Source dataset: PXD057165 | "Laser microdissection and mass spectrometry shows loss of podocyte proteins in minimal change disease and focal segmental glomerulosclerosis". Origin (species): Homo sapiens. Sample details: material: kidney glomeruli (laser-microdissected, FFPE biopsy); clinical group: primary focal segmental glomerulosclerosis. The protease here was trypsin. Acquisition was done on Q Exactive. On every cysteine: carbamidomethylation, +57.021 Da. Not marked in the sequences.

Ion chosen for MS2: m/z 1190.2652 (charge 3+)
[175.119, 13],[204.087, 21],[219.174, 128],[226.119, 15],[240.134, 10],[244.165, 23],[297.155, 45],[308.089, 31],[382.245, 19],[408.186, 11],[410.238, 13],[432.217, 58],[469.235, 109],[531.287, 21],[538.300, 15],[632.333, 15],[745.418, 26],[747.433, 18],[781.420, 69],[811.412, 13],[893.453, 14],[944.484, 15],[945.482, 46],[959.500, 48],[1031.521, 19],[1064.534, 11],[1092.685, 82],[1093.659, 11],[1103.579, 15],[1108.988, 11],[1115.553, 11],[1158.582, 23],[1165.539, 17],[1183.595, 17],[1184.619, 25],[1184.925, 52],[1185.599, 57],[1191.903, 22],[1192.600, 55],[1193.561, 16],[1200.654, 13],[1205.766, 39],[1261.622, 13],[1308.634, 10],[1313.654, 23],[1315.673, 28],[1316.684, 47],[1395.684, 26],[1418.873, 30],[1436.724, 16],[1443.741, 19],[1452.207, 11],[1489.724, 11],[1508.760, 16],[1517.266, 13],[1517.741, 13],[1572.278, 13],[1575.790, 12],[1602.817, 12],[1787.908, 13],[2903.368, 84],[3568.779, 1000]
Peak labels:
y4	432.217
y5	531.287
y6	632.333
y7	745.418
y9	959.500
y11	1200.654
y12	1315.673
y25	2903.368
y25^2	1452.207
b3	226.119
b4	297.155
b5	410.238
b6	538.300
b8	781.420
b9	944.484
b10	1031.521
a5	382.245
parent	3568.779
Putative peptide: GPAAIQKN[Deamidated]YSPYYNTIDDLKDQIVDLTVGNNK, good
Chemical formula: C158H246N40O54; Theoretical neutral mass: 3567.7733 Da; Backbone bonds with an ion: 15 of 31; From protein: Keratin, type I cytoskeletal 9 (KRT9, P35527); Location: 193-224; Organism: Homo sapiens; Observed mass: 3567.774 Da; Stretches of unproven order: G1-A3, P11-K20, Q22-I23, V24-D25, G29-K32